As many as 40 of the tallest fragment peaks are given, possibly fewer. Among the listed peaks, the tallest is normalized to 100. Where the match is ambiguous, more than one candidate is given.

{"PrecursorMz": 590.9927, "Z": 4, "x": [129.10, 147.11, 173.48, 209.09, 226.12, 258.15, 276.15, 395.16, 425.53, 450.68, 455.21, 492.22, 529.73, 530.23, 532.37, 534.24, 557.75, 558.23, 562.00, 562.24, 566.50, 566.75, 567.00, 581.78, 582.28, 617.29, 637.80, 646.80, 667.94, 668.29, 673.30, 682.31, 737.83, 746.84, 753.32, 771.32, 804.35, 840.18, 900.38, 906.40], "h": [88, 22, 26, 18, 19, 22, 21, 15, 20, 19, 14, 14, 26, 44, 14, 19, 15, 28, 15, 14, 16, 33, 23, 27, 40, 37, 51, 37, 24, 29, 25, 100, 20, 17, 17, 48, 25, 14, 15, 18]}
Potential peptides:
  DKEVS(+79.97)DDEAEEKEDKEEEK	99%
Calculated mass: 2359.9428 Da | Mass error: -0.5 ppm | Bonds covered: 9 of 18 | Source protein: Heat shock protein HSP 90-alpha (HSP90AA1, P07900) | Residues: 227-245 | Protein's organism: Homo sapiens | Order not fixed by the main ion series: D1-D6, E11-K12, E13-K15
Fragment ions:
y1-H2O: 129.10
y1: 147.11
b2-H2O: 226.12
y2-H2O: 258.15
y2: 276.15
b8-H3PO4++: 450.68
y11+++: 455.21
y4: 534.24
precursor-H3PO4++++: 566.50
precursor-H3PO4++++ isotope: 566.75
precursor-H3PO4++++ 2nd isotope: 567.00
y9++: 582.28
y10-H2O++: 637.80
y10++: 646.80
y11-H2O++: 673.30
y11++: 682.31
y12-H2O++: 737.83
y12++: 746.84
b7-H3PO4: 771.32
y13++: 804.35
y7: 906.40

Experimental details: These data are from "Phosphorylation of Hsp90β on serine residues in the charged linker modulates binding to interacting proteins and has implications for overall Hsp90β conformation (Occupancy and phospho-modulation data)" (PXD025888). The sample originates from Homo sapiens. Spectra were acquired on Orbitrap Fusion.